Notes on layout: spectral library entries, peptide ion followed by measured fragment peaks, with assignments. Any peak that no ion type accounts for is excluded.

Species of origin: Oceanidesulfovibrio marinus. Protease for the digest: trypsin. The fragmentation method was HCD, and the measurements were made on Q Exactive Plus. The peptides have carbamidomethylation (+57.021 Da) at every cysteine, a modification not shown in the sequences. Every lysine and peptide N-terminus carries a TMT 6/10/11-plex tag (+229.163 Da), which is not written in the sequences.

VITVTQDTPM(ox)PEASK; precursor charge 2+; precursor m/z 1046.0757
230.170 22 cleaved tag
245.095 2 internal-PM(ox)
301.243 9 a1
329.238 26 b1
376.275 12 y1
414.326 3 a2
442.321 25 b2
463.307 9 y2
525.360 3 b3-H2O
534.344 12 y3
543.369 17 b3
614.444 3 a4
624.429 7 b4-H2O
642.438 21 b4
743.485 11 b5
760.439 14 y5
843.550 2 a6
853.538 4 b6-H2O
871.540 6 b6
940.530 15 y7-CH4SO
986.572 24 b7
1004.526 11 y7
1014.075 100 prec-CH4SO 2+
1037.067 5 prec-H2O 2+
1037.565 10 prec-NH3 2+
1041.575 13 y8-CH4SO
1059.624 2 a8
1087.620 15 b8
1105.574 10 y8
1156.606 3 y9-CH4SO
1220.599 3 y9
1284.666 2 y10-CH4SO
1331.711 2 b10
1385.713 8 y11-CH4SO
1449.699 5 y11
1484.786 2 y12-CH4SO
1585.827 3 y13-CH4SO
1698.899 3 y14-CH4SO
1715.865 2 b14
Estimated probability: 0.98